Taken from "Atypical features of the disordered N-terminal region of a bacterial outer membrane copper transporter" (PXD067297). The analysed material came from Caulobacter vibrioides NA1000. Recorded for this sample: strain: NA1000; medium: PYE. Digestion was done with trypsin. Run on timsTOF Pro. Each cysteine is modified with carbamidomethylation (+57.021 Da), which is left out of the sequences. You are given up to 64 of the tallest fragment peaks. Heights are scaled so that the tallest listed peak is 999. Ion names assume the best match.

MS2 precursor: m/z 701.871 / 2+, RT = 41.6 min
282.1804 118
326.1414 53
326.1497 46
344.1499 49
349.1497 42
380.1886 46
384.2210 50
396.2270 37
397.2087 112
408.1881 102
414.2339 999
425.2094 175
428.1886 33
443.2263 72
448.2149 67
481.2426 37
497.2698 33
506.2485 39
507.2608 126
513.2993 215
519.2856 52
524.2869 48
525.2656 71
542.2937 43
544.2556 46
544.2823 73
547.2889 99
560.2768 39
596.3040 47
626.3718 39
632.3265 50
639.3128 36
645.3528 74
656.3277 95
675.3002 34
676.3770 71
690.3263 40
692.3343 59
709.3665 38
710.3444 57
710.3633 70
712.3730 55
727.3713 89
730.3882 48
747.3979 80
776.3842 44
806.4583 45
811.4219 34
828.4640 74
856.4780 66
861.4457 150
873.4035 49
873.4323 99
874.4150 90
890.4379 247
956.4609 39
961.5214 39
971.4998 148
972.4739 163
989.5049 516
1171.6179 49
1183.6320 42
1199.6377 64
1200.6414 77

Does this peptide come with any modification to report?
Modifications to report: none.

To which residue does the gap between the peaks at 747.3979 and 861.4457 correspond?
Here the gap is 114.0478, a match for asparagine (N) with its residue mass of 114.0429.

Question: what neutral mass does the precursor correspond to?
Using (m/z − 1.00728) × 2, the mass is 1401.727 Da.

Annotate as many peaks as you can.
414.2339 [y4] | 513.2993 [y5] | 676.3770 [y6] | 747.3979 [y7] | 861.4457 [y8] | 344.1499 [b4] | 443.2263 [b5] | 542.2937 [b6] | 656.3277 [b7] | 727.3713 [b8] | 890.4379 [b9] | 989.5049 [b10] | 1199.6377 [b12] | 397.2087 [y4-NH3] | 730.3882 [y7-NH3] | 326.1497 [b4-H2O] | 425.2094 [b5-H2O] | 524.2869 [b6-H2O] | 525.2656 [b6-NH3] | 639.3128 [b7-NH3] | 709.3665 [b8-H2O] | 710.3444 [b8-NH3] | 873.4035 [b9-NH3] | 971.4998 [b10-H2O] | 972.4739 [b10-NH3] | 282.1804 [internal PLA] | 349.1497 [internal NAY] | 384.2210 [internal VVNA] | 448.2149 [internal VNAY] | 1200.6414 [b12 M+1]

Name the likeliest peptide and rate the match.
GNATVVNAYVPLAN (99%)

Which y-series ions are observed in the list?
y4, y5, y6, y7 and y8.

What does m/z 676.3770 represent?
m/z 676.3770: y6, the last 6 residues (YVPLAN), charge 1+.